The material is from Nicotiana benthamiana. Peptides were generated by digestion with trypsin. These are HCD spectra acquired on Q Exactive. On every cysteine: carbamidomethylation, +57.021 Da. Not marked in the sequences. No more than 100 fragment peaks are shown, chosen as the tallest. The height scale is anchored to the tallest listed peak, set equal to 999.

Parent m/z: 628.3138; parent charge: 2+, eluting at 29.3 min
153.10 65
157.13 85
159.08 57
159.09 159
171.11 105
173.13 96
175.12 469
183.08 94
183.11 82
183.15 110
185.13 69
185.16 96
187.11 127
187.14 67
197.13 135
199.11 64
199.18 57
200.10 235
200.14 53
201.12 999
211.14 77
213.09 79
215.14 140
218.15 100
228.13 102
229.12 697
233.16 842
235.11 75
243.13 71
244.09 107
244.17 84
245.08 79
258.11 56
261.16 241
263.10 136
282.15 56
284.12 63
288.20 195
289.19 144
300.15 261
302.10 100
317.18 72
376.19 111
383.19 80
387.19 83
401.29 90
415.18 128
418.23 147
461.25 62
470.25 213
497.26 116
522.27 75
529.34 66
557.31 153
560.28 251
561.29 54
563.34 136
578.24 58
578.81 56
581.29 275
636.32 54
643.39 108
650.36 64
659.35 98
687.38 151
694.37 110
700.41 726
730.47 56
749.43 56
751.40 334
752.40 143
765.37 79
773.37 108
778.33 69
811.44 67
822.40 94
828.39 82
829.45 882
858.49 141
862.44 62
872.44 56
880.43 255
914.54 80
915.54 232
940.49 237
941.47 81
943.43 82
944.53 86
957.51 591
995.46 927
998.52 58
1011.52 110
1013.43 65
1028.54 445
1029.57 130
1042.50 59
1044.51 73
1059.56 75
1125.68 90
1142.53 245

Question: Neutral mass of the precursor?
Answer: Take the m/z, subtract 1.00728, multiply what remains by 2, and you get 1254.613 Da.

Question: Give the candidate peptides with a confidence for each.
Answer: LFDEGLYEAAK
Conf.: 0.99

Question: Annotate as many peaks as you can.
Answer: 218.15 is y2+ | 289.19 is y3+ | 418.23 is y4+ | 581.29 is y5+ | 694.37 is y6+ | 751.40 is y7+ | 880.43 is y8+ | 995.46 is y9+ | 1142.53 is y10+ | 261.16 is b2+ | 376.19 is b3+ | 200.14 is y2-H2O+ | 201.12 is y2-NH3+ | 282.15 is y5-H2O++ | 233.16 is a2+ | 300.15 is int(EGL) | 302.10 is int(DEG) | 415.18 is int(DEGL)